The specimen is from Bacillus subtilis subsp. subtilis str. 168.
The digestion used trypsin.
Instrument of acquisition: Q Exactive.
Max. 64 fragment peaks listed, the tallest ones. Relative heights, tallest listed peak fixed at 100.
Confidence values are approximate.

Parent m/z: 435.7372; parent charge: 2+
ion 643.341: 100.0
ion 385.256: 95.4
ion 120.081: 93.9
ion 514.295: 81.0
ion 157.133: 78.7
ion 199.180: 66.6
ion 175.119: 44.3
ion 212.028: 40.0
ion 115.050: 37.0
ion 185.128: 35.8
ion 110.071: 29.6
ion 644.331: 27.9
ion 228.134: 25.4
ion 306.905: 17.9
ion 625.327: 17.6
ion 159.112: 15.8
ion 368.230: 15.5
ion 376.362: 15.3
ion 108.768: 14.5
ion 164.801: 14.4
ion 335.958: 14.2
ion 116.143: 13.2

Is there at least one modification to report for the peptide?
No modifications to list.

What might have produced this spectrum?
NLELPER 0.95

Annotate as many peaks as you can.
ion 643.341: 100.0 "y(5)"
ion 385.256: 95.4 "?"
ion 120.081: 93.9 "?"
ion 514.295: 81.0 "y(4)"
ion 157.133: 78.7 "?"
ion 199.180: 66.6 "?"
ion 175.119: 44.3 "y(1)"
ion 212.028: 40.0 "?"
ion 115.050: 37.0 "?"
ion 185.128: 35.8 "?"
ion 110.071: 29.6 "?"
ion 644.331: 27.9 "?"
ion 228.134: 25.4 "b(2)"
ion 306.905: 17.9 "?"
ion 625.327: 17.6 "y(5)-H2O"
ion 159.112: 15.8 "?"
ion 368.230: 15.5 "?"
ion 376.362: 15.3 "?"
ion 108.768: 14.5 "?"
ion 164.801: 14.4 "?"
ion 335.958: 14.2 "?"
ion 116.143: 13.2 "?"

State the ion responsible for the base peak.
m/z 643.341 is due to y(5), that is, the last 5 residues (ELPER), charge 1+.